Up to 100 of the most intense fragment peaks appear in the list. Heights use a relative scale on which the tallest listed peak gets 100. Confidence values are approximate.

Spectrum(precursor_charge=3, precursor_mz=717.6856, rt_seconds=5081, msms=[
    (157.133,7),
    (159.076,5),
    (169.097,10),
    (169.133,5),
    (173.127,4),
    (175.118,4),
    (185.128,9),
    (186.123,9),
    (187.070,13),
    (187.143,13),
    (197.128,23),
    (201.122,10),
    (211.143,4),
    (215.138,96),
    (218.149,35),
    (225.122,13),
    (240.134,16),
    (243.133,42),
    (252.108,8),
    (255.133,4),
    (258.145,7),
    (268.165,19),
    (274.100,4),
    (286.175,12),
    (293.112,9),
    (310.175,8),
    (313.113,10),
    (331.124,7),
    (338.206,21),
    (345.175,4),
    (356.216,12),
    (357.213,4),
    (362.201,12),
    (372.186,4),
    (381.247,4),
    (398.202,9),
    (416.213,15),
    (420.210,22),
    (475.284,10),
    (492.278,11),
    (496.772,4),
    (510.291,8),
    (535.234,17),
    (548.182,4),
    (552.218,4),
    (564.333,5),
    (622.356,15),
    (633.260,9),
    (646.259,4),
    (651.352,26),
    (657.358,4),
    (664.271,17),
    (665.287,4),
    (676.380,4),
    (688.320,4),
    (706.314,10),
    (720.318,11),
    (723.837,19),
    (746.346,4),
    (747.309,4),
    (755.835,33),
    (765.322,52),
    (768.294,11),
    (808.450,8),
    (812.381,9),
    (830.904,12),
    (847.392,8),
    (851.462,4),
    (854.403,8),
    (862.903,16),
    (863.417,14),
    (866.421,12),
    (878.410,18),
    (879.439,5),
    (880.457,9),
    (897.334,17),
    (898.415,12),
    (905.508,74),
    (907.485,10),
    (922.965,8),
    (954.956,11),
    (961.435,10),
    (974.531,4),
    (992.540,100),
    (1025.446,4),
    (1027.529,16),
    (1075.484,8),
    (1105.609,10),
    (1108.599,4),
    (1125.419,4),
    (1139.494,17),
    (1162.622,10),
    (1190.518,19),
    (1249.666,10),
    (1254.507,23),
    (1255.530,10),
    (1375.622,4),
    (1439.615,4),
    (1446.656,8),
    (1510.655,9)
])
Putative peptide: ELLATIAK[Carbamidomethyl]DNM[Oxidation]ITEDSDAK - strong
PTMs: carbamidomethylation on K8 and oxidation on M11; Molecular formula: C89H151N23O36S; Calculated monoisotopic mass: 2150.0413 Da; Precursor error: -2.9 ppm; Intensity explained: 53%; Cleavages seen: 15 of 18; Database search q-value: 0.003
Fragment matches:
218.149  y2
420.210  y4
535.234  y5
664.271  y6
765.322  y7
878.410  y8
1025.446  y9
1139.494  y10
1254.507  y11
1439.615  y12
720.318  y12++
1510.655  y13
755.835  y13++
812.381  y14++
862.903  y15++
898.415  y16++
954.956  y17++
243.133  b2
356.216  b3
866.421  b15++
201.122  y2-NH3
646.259  y6-H2O
747.309  y7-H2O
1075.484  y10-CH4SO
1190.518  y11-CH4SO
1375.622  y12-CH4SO
688.320  y12-CH4SO++
1446.656  y13-CH4SO
723.837  y13-CH4SO++
830.904  y15-CH4SO++
854.403  y15-NH3++
922.965  y17-CH4SO++
225.122  b2-H2O
338.206  b3-H2O
510.291  b5-H2O
1108.599  b10-H2O
215.138  a2
157.133  LA-CO internal
159.076  DA-CO internal
185.128  LA internal
187.070  DA internal
268.165  LAT-H2O internal
274.100  SDA internal
286.175  LAT internal
357.213  ATIA internal
372.186  AK[Carbamidomethyl]D internal

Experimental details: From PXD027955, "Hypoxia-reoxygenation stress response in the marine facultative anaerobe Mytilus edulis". Sample species: Mytilus edulis. The sample: material: digestive gland mitochondria; extract: phosphoprotein enrichment; treatment: hypoxia-reoxygenation (10 min anoxia, 15 min reoxygenation). Protein cleavage by trypsin. Which instrument? Q Exactive.